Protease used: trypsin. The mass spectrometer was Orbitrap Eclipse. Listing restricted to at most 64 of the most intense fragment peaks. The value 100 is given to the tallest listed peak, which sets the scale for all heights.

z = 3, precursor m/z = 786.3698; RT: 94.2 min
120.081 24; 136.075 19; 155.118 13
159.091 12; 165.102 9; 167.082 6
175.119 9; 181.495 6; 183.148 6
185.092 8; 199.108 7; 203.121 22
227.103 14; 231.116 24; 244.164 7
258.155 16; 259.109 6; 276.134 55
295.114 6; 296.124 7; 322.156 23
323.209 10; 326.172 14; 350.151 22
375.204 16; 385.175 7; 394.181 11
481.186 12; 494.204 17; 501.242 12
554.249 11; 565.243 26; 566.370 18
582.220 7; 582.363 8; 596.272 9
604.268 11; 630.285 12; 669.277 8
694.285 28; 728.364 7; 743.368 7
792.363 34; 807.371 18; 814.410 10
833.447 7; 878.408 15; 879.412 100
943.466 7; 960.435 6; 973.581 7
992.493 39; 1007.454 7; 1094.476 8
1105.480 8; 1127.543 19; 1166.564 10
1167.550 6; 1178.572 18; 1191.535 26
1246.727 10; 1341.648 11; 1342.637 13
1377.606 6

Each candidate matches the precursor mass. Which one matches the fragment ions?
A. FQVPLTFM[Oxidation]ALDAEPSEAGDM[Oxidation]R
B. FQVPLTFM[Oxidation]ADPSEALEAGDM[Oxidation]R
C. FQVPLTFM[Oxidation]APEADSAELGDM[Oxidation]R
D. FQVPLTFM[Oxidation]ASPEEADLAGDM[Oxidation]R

FQVPLTFM[Oxidation]ADPSEALEAGDM[Oxidation]R, labeled B. Tally of matched b and y ions: 9 for A, 15 for B, 8 for C and 8 for D.

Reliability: fairly confident
Peak labels: 175.119 y1, 322.156 y2, 494.204 y4, 565.243 y5, 694.285 y6, 807.371 y7, 878.408 y8, 1007.454 y9, 1094.476 y10, 1191.535 y11, 596.272 y11^2, 1377.606 y13, 276.134 b2, 375.204 b3, 1166.564 b10, 258.155 y2-CH4SO, 501.242 y5-CH4SO, 630.285 y6-CH4SO, 743.368 y7-CH4SO, 814.410 y8-CH4SO, 1127.543 y11-CH4SO, 259.109 b2-NH3, 385.175 int(PSEA), 120.081 imm(F)